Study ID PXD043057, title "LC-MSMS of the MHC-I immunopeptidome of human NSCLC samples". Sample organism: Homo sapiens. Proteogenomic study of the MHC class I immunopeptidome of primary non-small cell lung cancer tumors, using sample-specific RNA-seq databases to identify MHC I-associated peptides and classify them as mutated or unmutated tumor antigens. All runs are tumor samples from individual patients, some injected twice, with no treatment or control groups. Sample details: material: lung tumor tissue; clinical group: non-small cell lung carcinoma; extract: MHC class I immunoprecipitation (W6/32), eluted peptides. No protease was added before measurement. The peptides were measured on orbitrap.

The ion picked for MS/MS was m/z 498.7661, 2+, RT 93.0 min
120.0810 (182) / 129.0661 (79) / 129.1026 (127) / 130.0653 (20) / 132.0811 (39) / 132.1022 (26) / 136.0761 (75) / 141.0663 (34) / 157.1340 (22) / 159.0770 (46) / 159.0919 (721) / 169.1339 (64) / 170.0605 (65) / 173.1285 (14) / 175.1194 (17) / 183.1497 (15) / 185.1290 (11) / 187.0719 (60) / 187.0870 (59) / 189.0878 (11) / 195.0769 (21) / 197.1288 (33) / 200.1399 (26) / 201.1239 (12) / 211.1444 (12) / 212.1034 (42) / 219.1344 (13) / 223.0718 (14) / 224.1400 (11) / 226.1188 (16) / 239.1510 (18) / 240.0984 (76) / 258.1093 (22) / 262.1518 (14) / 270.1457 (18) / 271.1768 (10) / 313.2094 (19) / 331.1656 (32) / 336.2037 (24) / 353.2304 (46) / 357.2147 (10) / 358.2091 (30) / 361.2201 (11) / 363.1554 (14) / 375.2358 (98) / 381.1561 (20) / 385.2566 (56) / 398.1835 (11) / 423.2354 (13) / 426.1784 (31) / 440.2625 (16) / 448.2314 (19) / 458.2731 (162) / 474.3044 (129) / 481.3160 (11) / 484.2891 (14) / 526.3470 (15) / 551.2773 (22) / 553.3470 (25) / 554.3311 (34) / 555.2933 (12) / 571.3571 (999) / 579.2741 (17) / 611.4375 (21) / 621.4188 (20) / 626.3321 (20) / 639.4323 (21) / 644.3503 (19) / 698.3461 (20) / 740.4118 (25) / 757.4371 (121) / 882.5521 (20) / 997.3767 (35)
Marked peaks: 571.36 (y5), 159.09 (imm(W)), 474.30 (y4), 757.44 (y6), 375.24 (y3), 240.10 (b2), 169.13 (internal-PV-CO), 353.23 (internal-PVR), 212.10 (a2), 554.33 (y5-NH3), 197.13 (internal-PV), 426.18 (b3), 358.21 (y3-NH3), 132.10 (y1), 740.41 (y6-NH3), 553.35 (y5-H2O), 440.26 (internal-PVRS), 223.07 (b2-NH3), 219.13 (y2), 201.12 (y2-H2O), 398.18 (a3)
Candidate: [Gln->pyro-Glu]-QQWPVRSI
Probability correct: 99%
Formula: C46H69N13O12 | Precursor error: -1.2 ppm | Share of listed intensity explained: 60% | Cleavages seen: 6 of 7 | Taxon: Homo sapiens | Neutral mass: 995.518 Da